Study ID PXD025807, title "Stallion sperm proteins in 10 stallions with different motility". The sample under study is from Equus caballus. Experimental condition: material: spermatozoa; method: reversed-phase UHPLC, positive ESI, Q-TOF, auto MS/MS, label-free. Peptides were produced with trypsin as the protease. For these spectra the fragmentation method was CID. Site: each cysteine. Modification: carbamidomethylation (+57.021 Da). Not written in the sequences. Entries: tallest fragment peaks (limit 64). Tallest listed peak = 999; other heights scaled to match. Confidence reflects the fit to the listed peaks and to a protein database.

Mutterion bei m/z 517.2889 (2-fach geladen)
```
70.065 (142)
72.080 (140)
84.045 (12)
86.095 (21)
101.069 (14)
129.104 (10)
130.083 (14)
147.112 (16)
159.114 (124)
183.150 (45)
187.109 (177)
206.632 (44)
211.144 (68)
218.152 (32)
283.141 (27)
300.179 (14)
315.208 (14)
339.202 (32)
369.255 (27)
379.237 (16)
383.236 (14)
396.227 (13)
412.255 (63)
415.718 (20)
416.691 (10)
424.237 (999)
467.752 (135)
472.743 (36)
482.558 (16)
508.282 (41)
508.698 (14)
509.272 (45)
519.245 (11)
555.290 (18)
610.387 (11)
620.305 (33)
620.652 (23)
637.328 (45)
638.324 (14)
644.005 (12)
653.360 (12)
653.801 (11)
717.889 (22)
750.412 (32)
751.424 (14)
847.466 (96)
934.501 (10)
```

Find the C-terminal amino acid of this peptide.
K = lysine.

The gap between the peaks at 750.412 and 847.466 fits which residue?
The step is 97.054; proline (P) has residue mass 97.053 and matches it.

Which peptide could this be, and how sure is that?
VSPIQGFSAK
Reliability: confident
Other candidates: none in contention

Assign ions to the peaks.
70.065: imm P
72.080: imm V
84.045: imm Q-NH3
86.095: imm L/I
129.104: y1-H2O
147.112: y1
159.114: a2
183.150: int. PI-CO
187.109: b2
211.144: int. PI
218.152: y2
339.202: int. PIQ
379.237: b4-H2O
415.718: y8-NH3^2
424.237: y8^2
467.752: y9^2
508.282: prec-H2O^2
509.272: y5
620.305: y6-NH3
637.328: y6
750.412: y7
847.466: y8
934.501: y9

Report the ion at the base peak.
m/z 424.237 is labelled y8^2, which refers to the last 8 residues (PIQGFSAK), charge 2+.

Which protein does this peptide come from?
Cytochrome c oxidase subunit 4 isoform 1, mitochondrial (COX4I1, F6ZKC8), residues 306 to 315.